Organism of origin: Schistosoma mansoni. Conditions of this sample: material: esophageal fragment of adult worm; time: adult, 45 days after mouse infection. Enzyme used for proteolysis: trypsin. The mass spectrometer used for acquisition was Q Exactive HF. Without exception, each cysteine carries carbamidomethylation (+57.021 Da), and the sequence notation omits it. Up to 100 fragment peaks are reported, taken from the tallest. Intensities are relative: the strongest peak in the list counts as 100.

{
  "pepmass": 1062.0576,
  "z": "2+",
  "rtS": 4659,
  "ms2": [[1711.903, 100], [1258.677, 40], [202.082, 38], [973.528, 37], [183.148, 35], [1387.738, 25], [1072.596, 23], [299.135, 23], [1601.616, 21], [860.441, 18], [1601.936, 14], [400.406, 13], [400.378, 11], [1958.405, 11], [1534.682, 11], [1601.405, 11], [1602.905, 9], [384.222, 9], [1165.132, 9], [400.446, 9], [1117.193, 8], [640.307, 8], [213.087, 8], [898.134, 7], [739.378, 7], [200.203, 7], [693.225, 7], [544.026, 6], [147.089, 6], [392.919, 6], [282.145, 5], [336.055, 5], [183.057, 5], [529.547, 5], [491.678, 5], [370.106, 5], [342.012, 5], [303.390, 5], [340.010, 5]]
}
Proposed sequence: SNPIPDIQWVISSPITAER
ID confidence: 0.90
Modifications: none
Molecular formula: C95H151N25O30
Error: -2.5 ppm
Share of listed intensity explained: 52%
Backbone bonds with an ion: 7 of 18
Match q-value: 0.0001
Residues the ladder does not order: S1-N2, P5-Q8, S12-R19
Fragment assignments:
- y15+, 1711.90
- y11+, 1258.68
- b2+, 202.08
- y9+, 973.53
- y10+, 1072.60
- b3+, 299.14
- y8+, 860.44
- internal PDIQW, 640.31
- internal PD, 213.09
- internal PDIQWV, 739.38